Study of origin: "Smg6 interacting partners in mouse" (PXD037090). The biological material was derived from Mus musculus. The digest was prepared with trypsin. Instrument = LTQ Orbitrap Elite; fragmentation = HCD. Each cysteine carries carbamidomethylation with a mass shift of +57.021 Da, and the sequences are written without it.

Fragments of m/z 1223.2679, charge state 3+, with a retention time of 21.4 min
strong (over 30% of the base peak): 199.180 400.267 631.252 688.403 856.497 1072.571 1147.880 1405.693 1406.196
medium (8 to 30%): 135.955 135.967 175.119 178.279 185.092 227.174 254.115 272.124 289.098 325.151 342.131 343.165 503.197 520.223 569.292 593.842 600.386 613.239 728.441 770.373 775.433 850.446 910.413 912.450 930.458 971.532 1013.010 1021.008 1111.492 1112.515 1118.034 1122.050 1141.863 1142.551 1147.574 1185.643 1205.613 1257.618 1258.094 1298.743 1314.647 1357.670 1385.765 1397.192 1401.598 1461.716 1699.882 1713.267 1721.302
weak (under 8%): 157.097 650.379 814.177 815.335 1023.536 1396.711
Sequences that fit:
#1 ILPSSACQPSLGVDSN[Deamidated]PEDGEQSLLTDQQSIPKR (90%)
Elemental formula: C153H251N43O59S | Explained intensity: 63% | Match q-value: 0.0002 | From protein: PAS domain-containing serine/threonine-protein kinase (Pask, Q8CEE6) | Protein positions: 474-507 | Species: Mus musculus | Observed mass: 3666.782 Da
Labelled peaks:
157.097,int(GV)
175.119,y1
185.092,int(PS)
199.180,a2
227.174,b2
254.115,int(PSS-H2O)
272.124,int(PSS)
289.098,int(CQ)
342.131,int(N[Deamidated]PE)
400.267,y3
569.292,int(PSLGVD)
600.386,y5
631.252,int(PSSACQ)
728.441,y6
850.446,y15²⁺
856.497,y7
971.532,y8
1021.008,y18²⁺
1072.571,y9
1122.050,y20²⁺
1147.880,y32³⁺
1185.643,y10
1257.618,y23²⁺
1298.743,y11
1357.670,y25²⁺
1385.765,y12
1397.192,y26-H2O²⁺
1406.196,y26²⁺
1461.716,y27-NH3²⁺
1699.882,y15
1721.302,y32²⁺